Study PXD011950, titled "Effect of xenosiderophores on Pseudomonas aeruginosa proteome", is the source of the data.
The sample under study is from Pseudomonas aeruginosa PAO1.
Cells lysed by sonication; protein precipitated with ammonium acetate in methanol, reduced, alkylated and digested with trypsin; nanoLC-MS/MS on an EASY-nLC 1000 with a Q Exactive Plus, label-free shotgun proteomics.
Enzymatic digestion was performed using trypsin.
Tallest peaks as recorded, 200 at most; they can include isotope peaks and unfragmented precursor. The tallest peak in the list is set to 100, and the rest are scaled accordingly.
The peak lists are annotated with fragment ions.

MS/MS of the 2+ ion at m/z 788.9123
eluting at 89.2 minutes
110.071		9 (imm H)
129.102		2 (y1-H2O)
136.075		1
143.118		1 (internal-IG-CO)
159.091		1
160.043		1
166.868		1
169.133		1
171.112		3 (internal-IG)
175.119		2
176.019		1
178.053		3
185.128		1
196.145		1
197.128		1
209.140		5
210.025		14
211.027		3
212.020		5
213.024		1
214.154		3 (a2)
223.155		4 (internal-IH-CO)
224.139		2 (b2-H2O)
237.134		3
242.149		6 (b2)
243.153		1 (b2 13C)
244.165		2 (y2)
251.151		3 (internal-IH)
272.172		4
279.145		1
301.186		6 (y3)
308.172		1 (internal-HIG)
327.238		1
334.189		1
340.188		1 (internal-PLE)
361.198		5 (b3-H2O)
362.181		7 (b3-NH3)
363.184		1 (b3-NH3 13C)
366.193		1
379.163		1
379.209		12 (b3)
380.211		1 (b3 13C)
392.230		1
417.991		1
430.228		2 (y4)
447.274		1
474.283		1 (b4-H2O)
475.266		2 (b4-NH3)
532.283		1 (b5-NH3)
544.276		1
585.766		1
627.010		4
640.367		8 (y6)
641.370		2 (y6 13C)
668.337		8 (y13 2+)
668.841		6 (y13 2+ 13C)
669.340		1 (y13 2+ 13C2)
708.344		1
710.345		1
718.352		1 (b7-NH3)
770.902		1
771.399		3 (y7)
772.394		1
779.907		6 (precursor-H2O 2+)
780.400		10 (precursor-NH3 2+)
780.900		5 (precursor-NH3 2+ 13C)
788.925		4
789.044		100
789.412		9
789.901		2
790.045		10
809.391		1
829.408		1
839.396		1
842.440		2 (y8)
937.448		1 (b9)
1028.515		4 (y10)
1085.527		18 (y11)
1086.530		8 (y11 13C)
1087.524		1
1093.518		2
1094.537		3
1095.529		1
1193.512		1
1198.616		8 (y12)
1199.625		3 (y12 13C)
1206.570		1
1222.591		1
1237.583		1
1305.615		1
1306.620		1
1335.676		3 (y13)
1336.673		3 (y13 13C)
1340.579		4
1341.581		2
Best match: QIHIGGEAMPLEGPK - 0.99
PTMs: none | Calculated mass: 1575.8079 Da | Precursor error: +1.4 ppm | Bond coverage: 10 of 14 | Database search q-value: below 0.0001 | Protein: PvdJ (pvdJ, Q9I181) | Taxon: Pseudomonas aeruginosa | Measured neutral mass: 1575.810 Da | Order not fixed by the main ion series: Q1-I2, G6-E7, P10-L11, P14-K15